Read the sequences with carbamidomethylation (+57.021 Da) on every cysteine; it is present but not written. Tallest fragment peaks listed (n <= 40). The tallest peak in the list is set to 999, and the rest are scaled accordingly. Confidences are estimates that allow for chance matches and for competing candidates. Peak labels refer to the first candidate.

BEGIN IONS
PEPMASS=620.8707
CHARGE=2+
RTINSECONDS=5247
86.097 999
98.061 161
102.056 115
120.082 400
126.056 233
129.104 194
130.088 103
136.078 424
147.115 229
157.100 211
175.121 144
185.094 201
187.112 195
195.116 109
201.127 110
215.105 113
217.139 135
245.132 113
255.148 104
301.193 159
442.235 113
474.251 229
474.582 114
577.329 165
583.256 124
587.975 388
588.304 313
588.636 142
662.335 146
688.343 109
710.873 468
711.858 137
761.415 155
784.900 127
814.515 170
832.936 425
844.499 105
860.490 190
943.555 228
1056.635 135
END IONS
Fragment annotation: 147.115 is y1 +K; 814.515 is y7; 943.555 is y8 +E; 1056.635 is y9 +L; 185.094 is b2 +SP; 129.104 is y1-18; 130.088 is y1-17; 157.100 is a2; 442.235 is LDNV internal; 86.097 is imm(L/I); 102.056 is imm(E)
Sequence: SPLELDNVLLK (0.80); none of these (0.20)
Neutral mass: 1239.727 Da

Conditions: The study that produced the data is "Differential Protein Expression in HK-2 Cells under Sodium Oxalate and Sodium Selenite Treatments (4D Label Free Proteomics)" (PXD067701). Sample source (organism): Homo sapiens. Conditions of this sample: strain: HK-2; material: cells. The proteins had been digested by trypsin. For these measurements the instrument was Q Exactive and fragmentation was done by HCD.